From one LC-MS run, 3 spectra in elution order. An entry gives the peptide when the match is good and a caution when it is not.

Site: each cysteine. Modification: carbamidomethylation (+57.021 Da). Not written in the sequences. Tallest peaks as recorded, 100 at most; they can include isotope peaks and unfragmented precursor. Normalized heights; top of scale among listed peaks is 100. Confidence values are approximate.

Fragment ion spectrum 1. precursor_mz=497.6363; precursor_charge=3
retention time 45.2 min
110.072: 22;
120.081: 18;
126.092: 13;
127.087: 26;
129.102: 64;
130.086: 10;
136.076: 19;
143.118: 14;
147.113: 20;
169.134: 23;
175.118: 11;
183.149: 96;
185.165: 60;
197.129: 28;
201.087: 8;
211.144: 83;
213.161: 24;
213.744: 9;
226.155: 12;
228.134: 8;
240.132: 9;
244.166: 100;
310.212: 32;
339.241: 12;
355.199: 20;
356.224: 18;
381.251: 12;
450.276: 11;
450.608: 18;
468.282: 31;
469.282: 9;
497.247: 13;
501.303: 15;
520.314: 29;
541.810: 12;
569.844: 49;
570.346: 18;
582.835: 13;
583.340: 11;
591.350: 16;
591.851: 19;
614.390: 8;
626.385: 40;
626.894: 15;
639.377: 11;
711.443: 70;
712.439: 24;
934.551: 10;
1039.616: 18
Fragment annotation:
y_1 +K: 147.113
y_2 +P: 244.166
y_4 +KE: 501.303
y_5 +L: 614.390
y_6 +P: 711.443
y_6²⁺: 356.224
b_2 +VP: 197.129
b_3 +L: 310.212
y_1-H2O: 129.102
y_1-NH3: 130.086
y_2-H2O: 226.155
y_3-H2O: 355.199
b_6-H2O: 591.350
a_2: 169.134
internal PLK: 339.241
internal K[Acetyl]PL: 381.251
internal PLKE: 468.282
immonium K(ac)-NH3: 126.092
immonium K(ac): 143.118
internal PLKE isotope: 469.282
Top candidate: VPLVAEK[Acetyl]PLKEPK via the M+1 peak
Confidence in the match: 0.75
Alternative assignments: [Acetyl]-VPLVAEKPLKEPK via the M+1 peak (0.15)
Source protein: Glycine--tRNA ligase (Gars1, Q9CZD3); Observed mass: 1489.887 Da (M+1 peak)

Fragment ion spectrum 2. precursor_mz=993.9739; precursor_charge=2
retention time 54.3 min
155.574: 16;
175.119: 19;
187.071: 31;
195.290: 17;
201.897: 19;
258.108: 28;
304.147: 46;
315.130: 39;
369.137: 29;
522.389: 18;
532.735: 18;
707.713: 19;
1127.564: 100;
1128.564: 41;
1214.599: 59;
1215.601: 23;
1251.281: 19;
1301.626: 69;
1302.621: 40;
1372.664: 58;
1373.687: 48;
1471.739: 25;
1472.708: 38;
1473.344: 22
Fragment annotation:
y_1 +R: 175.119
y_10: 1127.564
y_11 +S: 1214.599
y_12 +S: 1301.626
y_13 +A: 1372.664
y_14 +V: 1471.739
b_3 +EAG: 258.108
b_4-H2O: 369.137
internal GE: 187.071
internal GEQ: 315.130
y_10 isotope: 1128.564
y_11 isotope: 1215.601
y_12 isotope: 1302.621
Top candidate: EAGEQVASSPAEVAEK[Acetyl]ADR via the M+1 peak
Confidence in the match: 0.90
Alternative assignments: none
Share of listed intensity explained: 67%; Source protein: 3-hydroxyisobutyrate dehydrogenase, mitochondrial (Hibadh, Q99L13); Observed mass: 1985.933 Da (M+1 peak); Order taken from the database: E1-G3, E4-Q5, P10-D18

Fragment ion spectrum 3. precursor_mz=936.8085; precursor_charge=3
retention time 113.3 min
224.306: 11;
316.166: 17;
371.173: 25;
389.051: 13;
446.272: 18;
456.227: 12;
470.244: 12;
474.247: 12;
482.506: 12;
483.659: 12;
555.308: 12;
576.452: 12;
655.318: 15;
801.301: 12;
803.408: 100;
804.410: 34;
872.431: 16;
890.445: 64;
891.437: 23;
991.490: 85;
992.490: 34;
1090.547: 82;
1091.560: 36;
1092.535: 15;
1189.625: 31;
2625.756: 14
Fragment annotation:
y_4: 446.272
y_7 +PME: 803.408
y_8 +S: 890.445
y_9 +T: 991.490
y_10 +V: 1090.547
y_11 +V: 1189.625
b_6: 655.318
y_8-H2O: 872.431
internal PLC: 371.173
internal PLCV: 470.244
y_7 isotope: 804.410
y_9 isotope: 992.490
y_10 isotope: 1091.560
Top candidate: GQPLCVLSAMK[Propionyl]M[Oxidation]ETVVTSPMEGTIR via the M+1 peak
Confidence in the match: 0.20
Alternative assignments: GQPLCVLSAM[Oxidation]K[Propionyl]METVVTSPMEGTIR via the M+1 peak (0.20); something else (0.60)
Observed mass: 2807.404 Da (M+1 peak)

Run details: The material is from Mus musculus. Recorded for this sample: strain: 3T3-L1; material: differentiating adipocyte cells; extract: acetyl-lysine peptide immunoaffinity enrichment. Enzymatic digestion was performed using trypsin. Instrument | Q Exactive HF.